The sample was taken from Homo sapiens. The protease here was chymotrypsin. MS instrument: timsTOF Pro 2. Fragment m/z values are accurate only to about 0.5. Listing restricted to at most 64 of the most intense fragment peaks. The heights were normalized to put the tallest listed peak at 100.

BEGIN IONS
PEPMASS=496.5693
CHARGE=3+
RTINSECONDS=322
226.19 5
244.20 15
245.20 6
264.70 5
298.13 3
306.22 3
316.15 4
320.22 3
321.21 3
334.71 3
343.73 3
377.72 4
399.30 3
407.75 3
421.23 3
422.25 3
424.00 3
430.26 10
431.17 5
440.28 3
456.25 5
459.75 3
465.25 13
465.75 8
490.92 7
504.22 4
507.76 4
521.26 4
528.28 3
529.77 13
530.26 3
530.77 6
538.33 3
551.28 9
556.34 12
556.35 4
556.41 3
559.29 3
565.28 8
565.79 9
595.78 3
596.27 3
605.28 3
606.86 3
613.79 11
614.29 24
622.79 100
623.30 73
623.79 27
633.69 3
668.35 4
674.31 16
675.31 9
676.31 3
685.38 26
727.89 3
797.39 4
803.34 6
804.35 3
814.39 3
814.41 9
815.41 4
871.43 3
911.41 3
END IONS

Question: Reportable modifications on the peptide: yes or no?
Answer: No.

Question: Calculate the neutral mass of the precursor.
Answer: 1486.686 Da, obtained as 3 × (m/z − 1.00728).

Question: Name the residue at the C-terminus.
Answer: Lysine, i.e. K.

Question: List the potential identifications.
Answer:
1) KRAAEEEDEADPK	high, 99%

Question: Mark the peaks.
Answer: {"y2+": 244.20, "y4+": 430.26, "y5+": 559.29, "y6+": 674.31, "y7+": 803.34, "b5+": 556.34, "b6+": 685.38, "b7+": 814.41, "b7++": 407.75, "b8++": 465.25, "b9++": 529.77, "b10++": 565.28, "b11++": 622.79, "y2-H2O+": 226.19, "b5-H2O+": 538.33, "b8-H2O+": 911.41, "b11-H2O++": 613.79, "y6+ iso1": 675.31, "y7+ iso1": 804.35, "b7+ iso1": 815.41}

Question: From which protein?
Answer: Parathymosin (PTMS, P20962), residues 80 to 92.